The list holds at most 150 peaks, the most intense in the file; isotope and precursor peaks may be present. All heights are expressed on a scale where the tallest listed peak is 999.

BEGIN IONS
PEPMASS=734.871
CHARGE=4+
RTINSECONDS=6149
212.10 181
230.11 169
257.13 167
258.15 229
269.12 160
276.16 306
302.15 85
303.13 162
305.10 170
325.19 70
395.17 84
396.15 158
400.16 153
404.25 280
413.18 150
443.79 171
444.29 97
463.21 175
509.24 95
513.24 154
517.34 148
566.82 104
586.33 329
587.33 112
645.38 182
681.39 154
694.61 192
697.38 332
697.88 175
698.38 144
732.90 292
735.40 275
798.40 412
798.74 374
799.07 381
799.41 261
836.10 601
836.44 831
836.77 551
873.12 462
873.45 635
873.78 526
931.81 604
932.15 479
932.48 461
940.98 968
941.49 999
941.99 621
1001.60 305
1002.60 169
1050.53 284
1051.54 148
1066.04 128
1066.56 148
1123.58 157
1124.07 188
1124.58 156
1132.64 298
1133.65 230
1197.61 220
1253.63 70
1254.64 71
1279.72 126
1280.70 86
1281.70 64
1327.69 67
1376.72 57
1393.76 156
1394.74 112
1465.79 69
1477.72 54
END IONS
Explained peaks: 276.16 y(2), 404.25 y(3), 517.34 y(4), 645.38 y(5), 443.79 y(7)++, 1001.60 y(8), 1132.64 y(9), 566.82 y(9)++, 1279.72 y(10), 1393.76 y(11), 697.38 y(11)++, 732.90 y(12)++, 940.98 y(16)++, 1066.04 y(18)++, 1123.58 y(19)++, 798.40 y(20)+++, 1253.63 y(21)++, 836.10 y(21)+++, 303.13 b(4), 258.15 y(2)-H2O, 1376.72 y(11)-NH3, 413.18 b(5)-H2O, 463.21 b(9)-H2O++, 212.10 TQ-H2O internal, 230.11 TQ internal, 400.16 FDH internal, 513.24 LFDH internal, 444.29 y(7)++ isotope, 697.88 y(11)++ isotope, 798.74 y(20)+++ isotope, 799.07 y(20)+++ 2nd isotope, 799.41 y(20)+++ 3rd isotope, 836.44 y(21)+++ isotope, 836.77 y(21)+++ 2nd isotope, 941.49 y(16)++ isotope, 941.99 y(16)++ 2nd isotope, 1002.60 y(8) isotope, 1133.65 y(9) isotope
Proposed peptides: {"GSGTQLFDHIAECLANFMDKLQIKEK": "99%"}
Modifications: none; Intensity explained: 61%; Cleavages seen: 16 of 25; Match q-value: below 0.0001; Protein match: Hexokinase-2 (Hk2, O08528)

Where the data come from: The biological source of the sample is Mus musculus. The sample: material: nuclear extract; extract: GFP-trap immunoprecipitate. Protease for the digest: trypsin. These are HCD spectra acquired on Q Exactive HF-X.